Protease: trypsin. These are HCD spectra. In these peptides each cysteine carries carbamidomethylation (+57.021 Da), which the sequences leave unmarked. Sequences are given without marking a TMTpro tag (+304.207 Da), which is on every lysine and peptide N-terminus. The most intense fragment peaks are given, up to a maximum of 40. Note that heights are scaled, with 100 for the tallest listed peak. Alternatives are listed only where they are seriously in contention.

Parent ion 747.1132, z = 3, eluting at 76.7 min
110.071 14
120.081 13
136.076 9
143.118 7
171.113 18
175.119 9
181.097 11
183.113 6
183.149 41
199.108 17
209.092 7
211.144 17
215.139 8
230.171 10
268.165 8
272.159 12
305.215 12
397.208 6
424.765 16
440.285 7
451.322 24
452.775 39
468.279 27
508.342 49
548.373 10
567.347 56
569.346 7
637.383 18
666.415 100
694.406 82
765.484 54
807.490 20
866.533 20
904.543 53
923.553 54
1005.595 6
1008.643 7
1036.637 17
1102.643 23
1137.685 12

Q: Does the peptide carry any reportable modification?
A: No modification to report.

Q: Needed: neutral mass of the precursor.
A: Mass (neutral) 2238.318 Da, computed as (m/z − 1.00728) × 3.

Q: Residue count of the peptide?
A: Length: 16 residues.

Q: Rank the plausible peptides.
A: YVVVTGITPTPLGEGK
Posterior probability: 99%

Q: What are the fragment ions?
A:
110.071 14 ?
120.081 13 ?
136.076 9 imm(Y)
143.118 7 int(GI-28)
171.113 18 int(GI)
175.119 9 ?
181.097 11 int(TP-18)
183.113 6 ?
183.149 41 int(PL-28)
199.108 17 int(TP)
209.092 7 ?
211.144 17 int(PL)
215.139 8 int(IT)
230.171 10 ?
268.165 8 int(PLG)
272.159 12 int(TGI)
305.215 12 whole tag
397.208 6 int(TPTP)
424.765 16 ?
440.285 7 a1
451.322 24 y1
452.775 39 y6^2
468.279 27 b1
508.342 49 y2
548.373 10 ?
567.347 56 b2
569.346 7 ?
637.383 18 y3
666.415 100 b3
694.406 82 y4
765.484 54 b4
807.490 20 y5
866.533 20 b5
904.543 53 y6
923.553 54 b6
1005.595 6 y7
1008.643 7 a7
1036.637 17 b7
1102.643 23 y8
1137.685 12 b8

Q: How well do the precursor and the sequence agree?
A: Calculation gives m/z 747.1113, hence an error of +2.5 ppm.

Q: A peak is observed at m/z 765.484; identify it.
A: What appears at m/z 765.484 is b4, namely the first 4 residues (YVVV), charge 1+.